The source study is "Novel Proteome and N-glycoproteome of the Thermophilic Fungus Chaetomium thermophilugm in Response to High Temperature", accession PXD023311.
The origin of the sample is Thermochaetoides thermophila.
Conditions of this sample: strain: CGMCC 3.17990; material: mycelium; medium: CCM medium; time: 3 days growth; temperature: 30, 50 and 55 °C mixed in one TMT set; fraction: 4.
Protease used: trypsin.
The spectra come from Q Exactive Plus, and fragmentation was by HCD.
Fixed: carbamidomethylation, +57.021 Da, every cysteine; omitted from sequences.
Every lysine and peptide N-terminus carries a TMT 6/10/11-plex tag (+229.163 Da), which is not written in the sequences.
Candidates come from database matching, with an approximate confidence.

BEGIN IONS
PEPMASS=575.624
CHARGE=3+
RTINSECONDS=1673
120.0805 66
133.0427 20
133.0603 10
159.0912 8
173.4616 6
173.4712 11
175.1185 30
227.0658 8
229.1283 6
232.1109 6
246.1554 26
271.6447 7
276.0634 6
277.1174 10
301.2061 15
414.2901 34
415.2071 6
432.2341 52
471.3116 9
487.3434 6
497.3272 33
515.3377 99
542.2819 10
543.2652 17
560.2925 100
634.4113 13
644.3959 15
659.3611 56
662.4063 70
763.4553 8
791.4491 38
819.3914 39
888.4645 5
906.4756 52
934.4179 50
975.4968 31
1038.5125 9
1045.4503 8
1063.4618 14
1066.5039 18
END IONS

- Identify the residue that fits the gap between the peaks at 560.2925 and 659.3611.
  Between the peaks lies a gap of 99.0686, matching valine (V), for which the residue mass is 99.0684.

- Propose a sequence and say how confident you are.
  * ALTFEDCVQWAR (99%)

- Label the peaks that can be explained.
  immonium F = 120.0805, immonium C(cam) = 133.0427, immonium W = 159.0912, y1 = 175.1185, y2-NH3 = 229.1283, y2 = 246.1554, internal-DC = 276.0634, internal-FE = 277.1174, b1 = 301.2061, b2 = 414.2901, y3-NH3 = 415.2071, y3 = 432.2341, a3 = 487.3434, b3-H2O = 497.3272, b3 = 515.3377, y4-H2O = 542.2819, y4-NH3 = 543.2652, y4 = 560.2925, a4 = 634.4113, b4-H2O = 644.3959, y5 = 659.3611, b4 = 662.4063, a5 = 763.4553, b5 = 791.4491, y6 = 819.3914, b6-H2O = 888.4645, b6 = 906.4756, y7 = 934.4179, a7 = 1038.5125, y8-H2O = 1045.4503, y8 = 1063.4618, b7 = 1066.5039

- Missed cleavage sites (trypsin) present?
  There are none.

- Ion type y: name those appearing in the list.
  y1, y2, y3, y4, y5, y6, y7 and y8.